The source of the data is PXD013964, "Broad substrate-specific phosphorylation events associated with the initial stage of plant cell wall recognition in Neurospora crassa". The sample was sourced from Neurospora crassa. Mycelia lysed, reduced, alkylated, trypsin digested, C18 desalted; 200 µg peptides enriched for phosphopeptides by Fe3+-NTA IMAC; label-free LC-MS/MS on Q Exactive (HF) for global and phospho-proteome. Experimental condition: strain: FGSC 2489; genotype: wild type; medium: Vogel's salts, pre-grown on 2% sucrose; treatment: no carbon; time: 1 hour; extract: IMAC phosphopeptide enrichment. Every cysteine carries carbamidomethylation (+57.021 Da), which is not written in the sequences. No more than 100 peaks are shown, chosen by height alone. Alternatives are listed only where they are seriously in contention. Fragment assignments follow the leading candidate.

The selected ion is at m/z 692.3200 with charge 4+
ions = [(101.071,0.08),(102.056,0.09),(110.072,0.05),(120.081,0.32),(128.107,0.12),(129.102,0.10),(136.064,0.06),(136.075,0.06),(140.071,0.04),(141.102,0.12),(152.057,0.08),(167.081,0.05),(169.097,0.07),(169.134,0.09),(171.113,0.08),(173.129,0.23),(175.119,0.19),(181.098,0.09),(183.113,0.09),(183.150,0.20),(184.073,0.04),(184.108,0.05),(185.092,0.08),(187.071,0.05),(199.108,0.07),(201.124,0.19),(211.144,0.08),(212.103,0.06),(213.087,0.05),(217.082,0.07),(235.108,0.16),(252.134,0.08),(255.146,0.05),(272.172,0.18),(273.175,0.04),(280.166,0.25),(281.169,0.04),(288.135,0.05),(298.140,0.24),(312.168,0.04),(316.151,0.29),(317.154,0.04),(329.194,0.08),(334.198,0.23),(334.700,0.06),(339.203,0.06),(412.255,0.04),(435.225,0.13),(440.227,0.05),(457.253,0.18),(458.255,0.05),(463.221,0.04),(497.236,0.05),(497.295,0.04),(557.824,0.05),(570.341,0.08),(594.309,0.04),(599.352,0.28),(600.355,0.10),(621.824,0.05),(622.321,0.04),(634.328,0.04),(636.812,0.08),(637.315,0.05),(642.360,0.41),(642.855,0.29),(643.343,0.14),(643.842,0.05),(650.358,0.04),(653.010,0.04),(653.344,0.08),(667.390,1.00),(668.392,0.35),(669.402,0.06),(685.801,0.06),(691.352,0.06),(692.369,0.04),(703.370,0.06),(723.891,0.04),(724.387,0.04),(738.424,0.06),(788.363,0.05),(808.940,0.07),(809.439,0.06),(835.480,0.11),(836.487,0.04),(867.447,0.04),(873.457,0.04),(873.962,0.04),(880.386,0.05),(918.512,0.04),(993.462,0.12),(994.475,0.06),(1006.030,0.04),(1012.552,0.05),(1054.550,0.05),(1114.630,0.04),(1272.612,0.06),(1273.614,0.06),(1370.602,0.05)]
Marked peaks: none
Candidate sequences: unassigned
Observed mass: 2765.251 Da